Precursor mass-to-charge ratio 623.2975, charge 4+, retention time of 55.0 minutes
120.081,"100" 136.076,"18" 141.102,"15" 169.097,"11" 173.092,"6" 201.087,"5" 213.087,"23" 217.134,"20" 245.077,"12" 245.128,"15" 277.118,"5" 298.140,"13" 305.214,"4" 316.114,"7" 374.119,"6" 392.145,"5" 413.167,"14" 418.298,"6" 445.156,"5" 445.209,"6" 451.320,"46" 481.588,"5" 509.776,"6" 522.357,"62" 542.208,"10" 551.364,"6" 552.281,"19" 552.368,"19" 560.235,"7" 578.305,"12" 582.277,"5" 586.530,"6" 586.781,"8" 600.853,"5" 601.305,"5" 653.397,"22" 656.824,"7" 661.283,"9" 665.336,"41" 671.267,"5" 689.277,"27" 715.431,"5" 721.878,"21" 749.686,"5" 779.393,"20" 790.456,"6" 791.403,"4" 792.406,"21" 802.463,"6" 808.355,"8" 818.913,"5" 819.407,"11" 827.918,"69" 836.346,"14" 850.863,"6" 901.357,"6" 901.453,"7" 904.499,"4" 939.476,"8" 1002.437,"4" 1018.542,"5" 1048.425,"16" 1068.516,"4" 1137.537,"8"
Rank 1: FPAEDEFPDLSSHNNHMAK[TMTpro] 0.98
Modifications: a TMTpro tag on K19
Calculated monoisotopic mass: 2489.1606 Da
Precursor mass error: +0.1 ppm
Bond coverage: 16 of 18
Protein: Creatine kinase B-type (Ckb, Q04447)
Taxon: Mus musculus
Order taken from the database: A3-E4
Assigned peaks:
120.081 immonium F
141.102 int(PA-CO)
169.097 int(PA)
173.092 int(AE-CO)
201.087 int(AE)
213.087 int(PD)
217.134 a2
245.077 int(ED)
245.128 b2
277.118 int(EF)
298.140 int(PAE)
305.214 cleaved tag
316.114 int(AED)
374.119 int(EDE)
392.145 int(DEF)
413.167 int(PAED)
445.156 int(AEDE)
445.209 b4
451.320 y1
481.588 y10³⁺
509.776 y6²⁺
522.357 y2
542.208 int(PAEDE)
552.281 y12³⁺
560.235 b5
578.305 y7²⁺
586.530 y18⁴⁺
586.781 y18⁴⁺+i
601.305 y13³⁺
653.397 y3
656.824 y9-NH3²⁺
661.283 a6
665.336 y9²⁺
671.267 b6-H2O
689.277 b6
721.878 y10²⁺
779.393 y11²⁺
790.456 y4
808.355 a7
818.913 y12-H2O²⁺
819.407 y12-NH3²⁺
827.918 y12²⁺
836.346 b7
850.863 b15²⁺
901.453 y13²⁺
904.499 y5
1018.542 y6
1048.425 b9

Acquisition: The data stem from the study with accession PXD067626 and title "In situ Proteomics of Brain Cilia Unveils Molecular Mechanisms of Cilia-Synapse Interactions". The sample was obtained from Mus musculus. Sample details: extract: streptavidin-enriched biotinylated proteins; fraction: fraction 4. The enzyme used for digestion was trypsin. Precursor fragmentation: HCD.